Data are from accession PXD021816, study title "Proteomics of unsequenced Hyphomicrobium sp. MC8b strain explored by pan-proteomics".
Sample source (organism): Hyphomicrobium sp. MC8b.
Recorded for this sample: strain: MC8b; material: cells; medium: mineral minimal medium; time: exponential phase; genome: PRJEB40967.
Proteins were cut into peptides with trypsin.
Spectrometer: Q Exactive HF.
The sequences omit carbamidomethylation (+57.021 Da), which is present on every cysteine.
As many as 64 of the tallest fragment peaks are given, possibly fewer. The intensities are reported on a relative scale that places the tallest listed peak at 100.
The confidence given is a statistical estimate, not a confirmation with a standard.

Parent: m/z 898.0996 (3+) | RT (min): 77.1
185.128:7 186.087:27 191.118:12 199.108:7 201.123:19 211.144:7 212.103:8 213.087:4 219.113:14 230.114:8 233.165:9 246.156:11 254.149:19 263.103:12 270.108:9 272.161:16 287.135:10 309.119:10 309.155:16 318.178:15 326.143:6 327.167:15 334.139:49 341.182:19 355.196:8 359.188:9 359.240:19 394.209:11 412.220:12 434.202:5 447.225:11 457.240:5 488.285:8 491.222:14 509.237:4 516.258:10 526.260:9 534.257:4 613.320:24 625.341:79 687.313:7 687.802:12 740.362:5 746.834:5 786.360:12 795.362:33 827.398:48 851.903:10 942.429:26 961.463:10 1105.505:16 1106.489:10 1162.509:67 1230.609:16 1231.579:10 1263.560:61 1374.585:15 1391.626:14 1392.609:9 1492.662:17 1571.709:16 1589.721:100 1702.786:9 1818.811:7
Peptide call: GQTGLSIAFDLPTQTGYDSDHELAR
Match confidence: 99%
Modified residues: none | Elemental formula: C116H178N32O42 | Explained intensity: 80% | Bonds covered: 17 of 24 | Precursor neutral mass: 2691.277 Da | Residues the ladder does not order: G1-Q2, G4-L5, S6-D10, A24-R25
Peaks accounted for:
- int. IA, 185.128
- b(2), 186.087
- int. AF-CO, 191.118
- int. PT, 199.108
- int. LS, 201.123
- int. LP, 211.144
- int. QT-H2O, 212.103
- int. AF, 219.113
- int. QT, 230.114
- y(2), 246.156
- int. TGL-H2O, 254.149
- int. FD, 263.103
- b(3)-NH3, 270.108
- int. TGL, 272.161
- b(3), 287.135
- int. PTQ-H2O, 309.155
- b(4)-H2O, 326.143
- int. PTQ, 327.167
- int. AFD, 334.139
- y(3), 359.240
- int. IAFD, 447.225
- b(5), 457.240
- y(4), 488.285
- b(6)-H2O, 526.260
- y(5), 625.341
- y(12)-H2O++, 687.313
- y(12)-NH3++, 687.802
- y(6), 740.362
- y(13)++, 746.834
- y(14)-H2O++, 786.360
- y(14)++, 795.362
- y(7), 827.398
- y(15)++, 851.903
- y(8), 942.429
- y(9), 1105.505
- y(10), 1162.509
- y(11), 1263.560
- y(12)-NH3, 1374.585
- y(12), 1391.626
- y(13), 1492.662
- y(14)-H2O, 1571.709
- y(14), 1589.721
- y(15), 1702.786